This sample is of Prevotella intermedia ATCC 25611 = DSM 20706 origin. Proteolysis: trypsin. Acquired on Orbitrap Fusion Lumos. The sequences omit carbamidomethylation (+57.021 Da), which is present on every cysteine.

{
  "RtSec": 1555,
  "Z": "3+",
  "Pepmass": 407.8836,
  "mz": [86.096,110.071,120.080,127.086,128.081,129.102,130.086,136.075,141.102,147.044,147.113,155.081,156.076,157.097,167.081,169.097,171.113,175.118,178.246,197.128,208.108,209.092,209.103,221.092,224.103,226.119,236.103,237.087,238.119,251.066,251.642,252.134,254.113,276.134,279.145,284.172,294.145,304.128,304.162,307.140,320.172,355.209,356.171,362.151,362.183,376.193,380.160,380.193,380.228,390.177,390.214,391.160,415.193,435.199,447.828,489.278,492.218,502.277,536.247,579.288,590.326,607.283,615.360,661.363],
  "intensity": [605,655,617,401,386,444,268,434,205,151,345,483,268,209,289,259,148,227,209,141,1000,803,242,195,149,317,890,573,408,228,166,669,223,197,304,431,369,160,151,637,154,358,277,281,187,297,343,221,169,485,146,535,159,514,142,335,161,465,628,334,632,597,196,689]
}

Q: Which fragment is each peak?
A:
mz,ion
147.113,y1
284.172,y2
355.209,y3
502.277,y4
251.642,y4^2
615.360,y5
320.172,b2
435.199,b3
536.247,b4
607.283,b5
129.102,y1-H2O
130.086,y1-NH3
579.288,a5
356.171,internal FAH
86.096,immonium L/I
110.071,immonium H
120.080,immonium F
136.075,immonium Y

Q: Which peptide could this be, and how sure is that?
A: RYDTALFAHK (0.99)